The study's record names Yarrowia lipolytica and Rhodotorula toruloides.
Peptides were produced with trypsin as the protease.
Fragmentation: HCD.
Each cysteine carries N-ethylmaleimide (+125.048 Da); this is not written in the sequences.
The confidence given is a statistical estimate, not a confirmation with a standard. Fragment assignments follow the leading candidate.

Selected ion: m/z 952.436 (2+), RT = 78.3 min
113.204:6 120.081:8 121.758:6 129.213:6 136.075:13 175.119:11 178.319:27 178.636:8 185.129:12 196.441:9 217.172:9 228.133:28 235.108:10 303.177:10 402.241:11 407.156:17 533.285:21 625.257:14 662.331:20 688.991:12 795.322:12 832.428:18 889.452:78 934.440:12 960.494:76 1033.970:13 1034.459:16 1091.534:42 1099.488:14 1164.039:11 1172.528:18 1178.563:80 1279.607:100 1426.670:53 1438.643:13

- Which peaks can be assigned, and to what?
  1279.61 -> y12+; 1178.56 -> y11+; 889.45 -> y8+; 960.49 -> y9+; 1426.67 -> y13+; 1091.53 -> y10+; 228.13 -> internal-VQ; 533.29 -> y4+; 662.33 -> y5+; 832.43 -> y7+; 407.16 -> b4+; 625.26 -> b6+; 136.08 -> Imm-Y; 795.32 -> b8-H2O+; 175.12 -> y1+; 402.24 -> y3+; 303.18 -> y2+; 235.11 -> b2+; 120.08 -> Imm-F

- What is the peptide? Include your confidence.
  AYGDAFTSMAGGLEMVQR
Match probability: 99%

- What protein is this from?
  RHTO0S01e09186g1_1 (RHTO0S_01e09186g, A0A061AMD7, Rhodotorula toruloides), residues 674 to 691 (shared; other genes: 2).

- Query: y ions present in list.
  y1, y2, y3, y4, y5, y7, y8, y9, y10, y11, y12 and y13.

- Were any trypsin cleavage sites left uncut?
  It has none.